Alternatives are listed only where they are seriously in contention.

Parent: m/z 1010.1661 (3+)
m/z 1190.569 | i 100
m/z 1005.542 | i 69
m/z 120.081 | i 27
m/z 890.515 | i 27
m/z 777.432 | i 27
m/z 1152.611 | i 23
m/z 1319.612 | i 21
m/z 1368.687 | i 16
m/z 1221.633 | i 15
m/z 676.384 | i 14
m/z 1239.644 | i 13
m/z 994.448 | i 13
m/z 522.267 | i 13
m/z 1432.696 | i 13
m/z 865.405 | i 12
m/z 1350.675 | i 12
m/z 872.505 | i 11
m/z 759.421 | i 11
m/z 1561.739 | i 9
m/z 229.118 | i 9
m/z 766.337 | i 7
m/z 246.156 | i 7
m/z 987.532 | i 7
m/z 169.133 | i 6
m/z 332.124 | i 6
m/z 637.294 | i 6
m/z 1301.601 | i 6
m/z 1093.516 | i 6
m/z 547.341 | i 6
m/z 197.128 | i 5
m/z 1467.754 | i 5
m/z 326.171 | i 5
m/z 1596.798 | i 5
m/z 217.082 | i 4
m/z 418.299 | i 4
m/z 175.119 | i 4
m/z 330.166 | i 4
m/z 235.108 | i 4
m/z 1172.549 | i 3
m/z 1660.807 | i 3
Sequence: [+304.2071]-LEETLDFSEVELEPVEVEDFEAR
Conf.: confident, 99%
Modifications: a TMTpro tag on the N-terminus; Formula: C128[13C]7H207N27[15N]2O49; Calculated monoisotopic mass: 3027.4773 Da; Error: -0.3 ppm; Bond coverage: 21 of 22; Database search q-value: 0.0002; Protein: E3 ubiquitin-protein ligase AMFR (Amfr, A0A0G2K437); Position in protein: 672-694; Taxon: Rattus norvegicus; Measured neutral mass: 3027.476 Da
Fragment matches: 120.081 imm F, 169.133 int. PV-CO, 175.119 y1+, 197.128 int. PV, 217.082 int. SE, 229.118 int. LD, 235.108 int. FS, 246.156 y2+, 326.171 int. EPV, 330.166 int. TLD, 418.299 b1+, 522.267 y4+, 547.341 b2+, 637.294 y5+, 676.384 b3+, 759.421 b4-H2O+, 766.337 y6+, 777.432 b4+, 865.405 y7+, 872.505 b5-H2O+, 890.515 b5+, 987.532 b6-H2O+, 994.448 y8+, 1005.542 b6+, 1093.516 y9+, 1152.611 b7+, 1172.549 y10-H2O+, 1190.569 y10+, 1221.633 b8-H2O+, 1239.644 b8+, 1301.601 y11-H2O+, 1319.612 y11+, 1350.675 b9-H2O+, 1368.687 b9+, 1432.696 y12+, 1467.754 b10+, 1561.739 y13+, 1596.798 b11+, 1660.807 y14+

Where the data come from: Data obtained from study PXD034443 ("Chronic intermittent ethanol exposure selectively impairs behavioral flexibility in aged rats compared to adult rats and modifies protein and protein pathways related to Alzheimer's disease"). The sample analysed here came from Rattus norvegicus. Sample details: material: hippocampus; time: aged (70 weeks old at start); tmt mix: ethanol gavage and water gavage rats; fraction: 8. Proteolysis was carried out with trypsin. The spectra were recorded on Q Exactive HF.